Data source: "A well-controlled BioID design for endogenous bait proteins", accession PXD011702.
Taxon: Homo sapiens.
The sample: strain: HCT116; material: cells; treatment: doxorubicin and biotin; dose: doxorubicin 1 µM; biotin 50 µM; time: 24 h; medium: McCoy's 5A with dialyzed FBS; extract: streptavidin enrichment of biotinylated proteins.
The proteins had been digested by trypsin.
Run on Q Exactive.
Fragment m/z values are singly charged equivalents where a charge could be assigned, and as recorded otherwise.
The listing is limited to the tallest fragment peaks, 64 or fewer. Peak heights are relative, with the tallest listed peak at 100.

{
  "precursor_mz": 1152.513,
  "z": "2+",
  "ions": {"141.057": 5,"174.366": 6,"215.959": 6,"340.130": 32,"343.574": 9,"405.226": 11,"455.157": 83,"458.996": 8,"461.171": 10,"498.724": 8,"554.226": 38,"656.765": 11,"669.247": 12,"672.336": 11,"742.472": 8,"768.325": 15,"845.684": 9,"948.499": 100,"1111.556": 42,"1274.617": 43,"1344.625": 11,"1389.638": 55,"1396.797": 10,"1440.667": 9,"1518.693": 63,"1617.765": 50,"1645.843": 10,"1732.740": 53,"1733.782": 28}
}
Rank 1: EPMDVDVEDYYPAFLDMVR [90%]
Mods: none; Calculated mass: 2303.0126 Da; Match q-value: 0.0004; Source protein: Paired amphipathic helix protein Sin3a (SIN3A, Q96ST3); Position in protein: 949-967; Protein's organism: Homo sapiens; Neutral mass: 2303.011 Da
Matched peaks:
y3	405.226
y8	948.499
y9	1111.556
y10	1274.617
y11	1389.638
y12	1518.693
y13	1617.765
b3-H2O	340.130
b4-H2O	455.157
b5-H2O	554.226
b6-H2O	669.247
b7-H2O	768.325
internal MDVD	461.171